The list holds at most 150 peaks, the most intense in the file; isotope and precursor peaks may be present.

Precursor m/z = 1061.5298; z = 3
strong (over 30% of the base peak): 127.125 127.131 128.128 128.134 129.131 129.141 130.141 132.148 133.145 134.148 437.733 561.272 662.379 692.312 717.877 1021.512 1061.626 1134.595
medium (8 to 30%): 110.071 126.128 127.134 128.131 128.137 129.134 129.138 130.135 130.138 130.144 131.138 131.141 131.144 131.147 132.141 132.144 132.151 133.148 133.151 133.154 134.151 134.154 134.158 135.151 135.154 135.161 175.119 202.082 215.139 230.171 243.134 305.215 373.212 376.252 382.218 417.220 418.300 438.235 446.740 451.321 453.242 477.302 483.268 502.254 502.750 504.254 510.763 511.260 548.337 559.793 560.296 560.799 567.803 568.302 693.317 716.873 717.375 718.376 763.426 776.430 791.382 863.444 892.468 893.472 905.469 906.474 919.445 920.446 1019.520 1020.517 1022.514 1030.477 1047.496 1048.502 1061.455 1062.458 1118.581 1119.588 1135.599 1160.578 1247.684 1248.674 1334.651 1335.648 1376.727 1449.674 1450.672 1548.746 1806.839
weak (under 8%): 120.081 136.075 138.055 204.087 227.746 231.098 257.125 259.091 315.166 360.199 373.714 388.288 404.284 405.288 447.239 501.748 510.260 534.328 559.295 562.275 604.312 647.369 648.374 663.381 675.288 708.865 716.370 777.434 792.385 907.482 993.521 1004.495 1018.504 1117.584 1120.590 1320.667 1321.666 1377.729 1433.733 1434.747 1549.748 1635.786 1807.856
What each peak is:
* 175.119 = y1
* 360.199 = y3
* 417.220 = y4
* 504.254 = y5
* 561.272 = y6
* 692.312 = y7
* 791.382 = y8
* 919.445 = y9
* 1047.496 = y10
* 1160.578 = y11
* 1334.651 = y13
* 1449.674 = y14
* 1548.746 = y15
* 1635.786 = y16
* 1806.839 = y18
* 376.252 = b1
* 477.302 = b2
* 548.337 = b3
* 662.379 = b4
* 763.426 = b5
* 892.468 = b6
* 1021.512 = b7
* 1134.595 = b8
* 1247.684 = b9
* 1376.727 = b10
* 1433.733 = b11
* 675.288 = y7-NH3
* 1030.477 = y10-NH3
* 1004.495 = b7-NH3
* 1117.584 = b8-NH3
* 993.521 = a7
* 202.082 = internal NS
* 215.139 = internal EI-CO
* 231.098 = internal TE
* 243.134 = internal EI
* 257.125 = internal QQ
* 259.091 = internal EE
* 305.215 = cleaved tag
* 126.128 = reporter ion
* 127.125 = reporter ion
* 127.131 = reporter ion
* 127.134 = reporter ion
* 128.128 = reporter ion
* 128.131 = reporter ion
* 128.134 = reporter ion
* 128.137 = reporter ion
* 129.131 = reporter ion
* 129.134 = reporter ion
* 129.138 = reporter ion
* 129.141 = reporter ion
* 130.135 = reporter ion
* 130.138 = reporter ion
* 130.141 = reporter ion
* 130.144 = reporter ion
* 131.138 = reporter ion
* 131.141 = reporter ion
* 131.144 = reporter ion
* 131.147 = reporter ion
* 132.141 = reporter ion
* 132.144 = reporter ion
* 132.148 = reporter ion
* 132.151 = reporter ion
* 133.145 = reporter ion
* 133.148 = reporter ion
* 133.151 = reporter ion
* 133.154 = reporter ion
* 134.148 = reporter ion
* 134.151 = reporter ion
* 134.154 = reporter ion
* 134.158 = reporter ion
* 135.151 = reporter ion
* 135.154 = reporter ion
* 135.161 = reporter ion
* 562.275 = y6 iso1
* 663.381 = b4 iso1
* 693.317 = y7 iso1
* 792.385 = y8 iso1
* 893.472 = b6 iso1
* 920.446 = y9 iso1
* 1022.514 = b7 iso1
* 1048.502 = y10 iso1
* 1118.581 = b8-NH3 iso1
* 1119.588 = b8-NH3 iso2
* 1120.590 = b8-NH3 iso3
* 1135.599 = b8 iso1
* 1335.648 = y13 iso1
* 1377.729 = b10 iso1
* 1434.747 = b11 iso1
* 1450.672 = y14 iso1
* 1549.748 = y15 iso1
* 1807.856 = y18 iso1
Likeliest peptide: [+304.2071]-ATANTEEIIEGNSVDSSIQQVMGSGGQR - highly likely
Molecular formula: C123[13C]7H217N37[15N]2O51S
Theoretical neutral mass: 3181.5482 Da
Mass error: +6.1 ppm
Explained intensity: 71%
Cleavages seen: 25 of 27
Protein: GA-binding protein subunit beta-2 (GABPB2, Q8TAK5)
Position in protein: 244-271
Neutral mass: 3181.568 Da

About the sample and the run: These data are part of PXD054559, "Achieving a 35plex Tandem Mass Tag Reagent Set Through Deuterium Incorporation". The sample material stems from Homo sapiens. Recorded for this sample: material: cells. Proteins were proteolysed with trypsin. Ions fragmented via HCD.